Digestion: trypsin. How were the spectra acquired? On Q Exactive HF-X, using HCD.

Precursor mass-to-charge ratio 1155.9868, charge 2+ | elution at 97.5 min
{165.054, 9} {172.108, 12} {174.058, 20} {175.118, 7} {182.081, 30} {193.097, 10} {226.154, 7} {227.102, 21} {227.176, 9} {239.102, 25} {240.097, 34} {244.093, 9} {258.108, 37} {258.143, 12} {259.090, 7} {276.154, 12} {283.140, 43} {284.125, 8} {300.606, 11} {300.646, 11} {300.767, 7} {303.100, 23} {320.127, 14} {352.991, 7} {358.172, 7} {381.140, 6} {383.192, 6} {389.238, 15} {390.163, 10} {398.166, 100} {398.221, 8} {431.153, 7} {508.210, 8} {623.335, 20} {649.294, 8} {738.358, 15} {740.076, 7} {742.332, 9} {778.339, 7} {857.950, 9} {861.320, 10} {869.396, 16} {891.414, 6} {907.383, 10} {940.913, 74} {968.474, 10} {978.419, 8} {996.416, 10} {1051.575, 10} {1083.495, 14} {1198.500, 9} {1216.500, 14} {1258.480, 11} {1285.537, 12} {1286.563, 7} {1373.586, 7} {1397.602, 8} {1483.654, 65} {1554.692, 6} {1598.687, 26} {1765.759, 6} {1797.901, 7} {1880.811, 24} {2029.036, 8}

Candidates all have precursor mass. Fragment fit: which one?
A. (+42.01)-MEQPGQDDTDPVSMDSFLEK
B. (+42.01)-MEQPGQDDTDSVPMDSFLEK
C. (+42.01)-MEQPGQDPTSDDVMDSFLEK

It's C: (+42.01)-MEQPGQDPTSDDVMDSFLEK. The matched b and y ions number 13 for A, 13 for B and 16 for C.

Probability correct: 0.99
Peak labels: 174.058 b1 | 258.143 y2-H2O | 276.154 y2 | 283.140 int QPG | 303.100 b2 | 389.238 y3 | 398.166 int PGQD | 431.153 b3 | 623.335 y5 | 738.358 y6 | 742.332 y13++ | 869.396 y7 | 940.913 y17++ | 968.474 y8 | 996.416 y18-NH3++ | 1083.495 y9 | 1285.537 y11 | 1483.654 y13 | 1598.687 y14 | 1765.759 y16-H2O | 1880.811 y17